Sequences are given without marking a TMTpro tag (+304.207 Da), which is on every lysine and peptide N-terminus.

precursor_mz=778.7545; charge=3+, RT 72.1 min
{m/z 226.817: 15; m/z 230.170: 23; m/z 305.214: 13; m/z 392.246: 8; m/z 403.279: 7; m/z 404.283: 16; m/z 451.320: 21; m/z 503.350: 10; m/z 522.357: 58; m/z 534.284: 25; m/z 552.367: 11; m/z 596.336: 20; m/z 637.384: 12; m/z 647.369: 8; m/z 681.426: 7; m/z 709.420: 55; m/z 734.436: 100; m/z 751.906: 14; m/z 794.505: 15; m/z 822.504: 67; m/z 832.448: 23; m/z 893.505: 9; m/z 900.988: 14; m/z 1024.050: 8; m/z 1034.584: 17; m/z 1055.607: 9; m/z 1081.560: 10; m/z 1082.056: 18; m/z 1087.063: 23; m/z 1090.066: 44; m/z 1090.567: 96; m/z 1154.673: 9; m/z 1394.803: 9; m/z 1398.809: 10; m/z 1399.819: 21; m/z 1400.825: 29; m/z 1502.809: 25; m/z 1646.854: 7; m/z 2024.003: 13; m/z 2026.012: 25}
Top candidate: GGDLGQPFQFKNFRD (tentative)
Precursor neutral mass: 2333.242 Da
Labelled peaks:
{m/z 226.817: 15 <unassigned>; m/z 230.170: 23 <unassigned>; m/z 305.214: 13 <cleaved tag>; m/z 392.246: 8 <unassigned>; m/z 403.279: 7 <unassigned>; m/z 404.283: 16 <unassigned>; m/z 451.320: 21 <unassigned>; m/z 503.350: 10 <unassigned>; m/z 522.357: 58 <unassigned>; m/z 534.284: 25 <b3>; m/z 552.367: 11 <unassigned>; m/z 596.336: 20 <unassigned>; m/z 637.384: 12 <unassigned>; m/z 647.369: 8 <b4>; m/z 681.426: 7 <unassigned>; m/z 709.420: 55 <unassigned>; m/z 734.436: 100 <unassigned>; m/z 751.906: 14 <y9++>; m/z 794.505: 15 <unassigned>; m/z 822.504: 67 <unassigned>; m/z 832.448: 23 <b6>; m/z 893.505: 9 <unassigned>; m/z 900.988: 14 <y12++>; m/z 1024.050: 8 <unassigned>; m/z 1034.584: 17 <unassigned>; m/z 1055.607: 9 <unassigned>; m/z 1081.560: 10 <unassigned>; m/z 1082.056: 18 <unassigned>; m/z 1087.063: 23 <unassigned>; m/z 1090.066: 44 <unassigned>; m/z 1090.567: 96 <unassigned>; m/z 1154.673: 9 <unassigned>; m/z 1394.803: 9 <unassigned>; m/z 1398.809: 10 <unassigned>; m/z 1399.819: 21 <unassigned>; m/z 1400.825: 29 <unassigned>; m/z 1502.809: 25 <y9>; m/z 1646.854: 7 <unassigned>; m/z 2024.003: 13 <unassigned>; m/z 2026.012: 25 <unassigned>}

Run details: The sample was digested using trypsin. Data were collected on Orbitrap Fusion Lumos.